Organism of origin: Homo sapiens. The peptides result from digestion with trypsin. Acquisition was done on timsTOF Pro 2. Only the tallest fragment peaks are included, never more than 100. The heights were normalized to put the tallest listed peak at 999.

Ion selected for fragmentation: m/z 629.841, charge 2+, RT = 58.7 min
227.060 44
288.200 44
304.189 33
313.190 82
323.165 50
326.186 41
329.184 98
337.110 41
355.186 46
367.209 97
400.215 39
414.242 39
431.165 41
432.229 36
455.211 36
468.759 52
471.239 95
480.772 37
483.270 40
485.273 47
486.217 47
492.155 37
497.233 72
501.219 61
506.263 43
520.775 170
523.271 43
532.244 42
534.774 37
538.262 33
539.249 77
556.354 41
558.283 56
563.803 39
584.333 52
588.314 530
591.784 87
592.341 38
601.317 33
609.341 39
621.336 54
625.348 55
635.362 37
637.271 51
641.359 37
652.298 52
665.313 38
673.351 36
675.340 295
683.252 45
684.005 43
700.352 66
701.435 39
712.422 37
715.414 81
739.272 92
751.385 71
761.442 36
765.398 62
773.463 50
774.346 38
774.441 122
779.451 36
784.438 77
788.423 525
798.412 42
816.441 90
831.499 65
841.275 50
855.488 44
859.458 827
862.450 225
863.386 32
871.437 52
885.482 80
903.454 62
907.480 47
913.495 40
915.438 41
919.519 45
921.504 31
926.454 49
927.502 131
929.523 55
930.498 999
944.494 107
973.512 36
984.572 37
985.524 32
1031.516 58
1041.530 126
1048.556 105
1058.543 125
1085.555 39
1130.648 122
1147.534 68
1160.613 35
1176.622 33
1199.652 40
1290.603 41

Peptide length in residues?
Length: 12 residues.

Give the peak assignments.
930.50 is y9+ | 859.46 is y8+ | 588.31 is y5+ | 788.42 is y7+ | 675.34 is y6+ | 520.78 is y10-H2O++ | 1041.53 is y10-NH3+ | 1058.54 is y10+ | 329.18 is b3+ | 621.34 is precursor-NH3++ | 584.33 is b6+ | 400.22 is b4+

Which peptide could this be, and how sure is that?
{"SLQAALSGNLER": "very high, 99%"}

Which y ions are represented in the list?
y5, y6, y7, y8, y9 and y10.